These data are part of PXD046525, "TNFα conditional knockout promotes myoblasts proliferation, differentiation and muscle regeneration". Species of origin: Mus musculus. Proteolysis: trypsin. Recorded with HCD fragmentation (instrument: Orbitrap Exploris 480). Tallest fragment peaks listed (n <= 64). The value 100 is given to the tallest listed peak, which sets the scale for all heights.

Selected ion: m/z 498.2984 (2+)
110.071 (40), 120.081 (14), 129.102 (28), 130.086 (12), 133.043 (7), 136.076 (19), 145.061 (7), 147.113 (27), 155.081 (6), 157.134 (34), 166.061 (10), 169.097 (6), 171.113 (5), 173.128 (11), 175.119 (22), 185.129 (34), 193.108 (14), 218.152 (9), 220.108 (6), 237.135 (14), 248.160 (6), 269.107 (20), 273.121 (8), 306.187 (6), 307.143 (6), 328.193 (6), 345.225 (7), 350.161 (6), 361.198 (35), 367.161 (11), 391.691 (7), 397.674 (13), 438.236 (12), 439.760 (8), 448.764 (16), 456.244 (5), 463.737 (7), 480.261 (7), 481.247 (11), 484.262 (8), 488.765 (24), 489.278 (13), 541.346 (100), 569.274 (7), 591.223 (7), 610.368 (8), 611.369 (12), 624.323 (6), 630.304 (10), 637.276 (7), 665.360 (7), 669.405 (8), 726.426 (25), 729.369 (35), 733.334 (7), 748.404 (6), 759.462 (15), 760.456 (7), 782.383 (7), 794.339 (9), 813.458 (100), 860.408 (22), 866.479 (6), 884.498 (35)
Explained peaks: 147.113 [y1 +K]; 218.152 [y2 +A]; 759.462 [y7]; 448.764 [y8²⁺ +H]; 237.135 [b2 +VH]; 665.360 [b6]; 129.102 [y1-H2O]; 130.086 [y1-NH3]; 439.760 [y8-H2O²⁺]; 110.071 [imm(H)]
ID: VHTDLVIAK (fairly high)
PTMs: none
Molecular formula: C45H78N12O13
Theoretical neutral mass: 994.5811 Da
Observed mass: 994.582 Da
Order not shown by the fragments: T3-V6
Looks chimeric with: LASGQPVGLR (2+, m/z 499.29): 175.119 [y1]; 185.129 [b2]; 345.225 [y3]; 541.346 [y5]; 669.405 [y6]; 726.426 [y7]; 813.458 [y8]; 884.498 [y9]